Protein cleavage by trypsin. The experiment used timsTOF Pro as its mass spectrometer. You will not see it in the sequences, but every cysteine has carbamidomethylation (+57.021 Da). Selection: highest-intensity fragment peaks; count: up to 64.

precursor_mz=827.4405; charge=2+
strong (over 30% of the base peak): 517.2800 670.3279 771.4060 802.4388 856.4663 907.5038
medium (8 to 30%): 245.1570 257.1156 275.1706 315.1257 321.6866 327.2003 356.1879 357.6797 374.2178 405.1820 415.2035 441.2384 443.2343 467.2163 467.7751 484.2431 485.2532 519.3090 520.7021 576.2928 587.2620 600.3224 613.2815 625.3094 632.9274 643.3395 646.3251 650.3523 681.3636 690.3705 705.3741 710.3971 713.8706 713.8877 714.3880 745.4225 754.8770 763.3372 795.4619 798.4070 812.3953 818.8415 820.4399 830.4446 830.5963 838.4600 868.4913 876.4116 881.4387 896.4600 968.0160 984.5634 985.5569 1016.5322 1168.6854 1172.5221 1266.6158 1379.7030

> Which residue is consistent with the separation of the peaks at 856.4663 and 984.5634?
With a residue mass of 128.0950, lysine (K) matches the gap of 128.0971.

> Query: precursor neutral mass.
Evaluating 2 × (m/z − 1.00728) gives 1652.866 Da.

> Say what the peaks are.
275.1706 (y2+) | 646.3251 (y5+) | 856.4663 (y7+) | 984.5634 (y8+) | 713.8877 (y11++) | 356.1879 (b3+) | 484.2431 (b4+) | 670.3279 (b5+) | 798.4070 (b6+) | 1266.6158 (b10+) | 1379.7030 (b11+) | 690.3705 (b11++) | 838.4600 (y7-H2O+) | 705.3741 (y11-NH3++) | 467.2163 (b4-NH3+) | 625.3094 (b10-NH3++) | 681.3636 (b11-H2O++) | 443.2343 (internal QWK) | 714.3880 (y11++ M+1)

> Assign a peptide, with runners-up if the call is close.
INQQWKPIEELQK - near certain

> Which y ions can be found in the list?
y2, y5, y7, y8 and y11.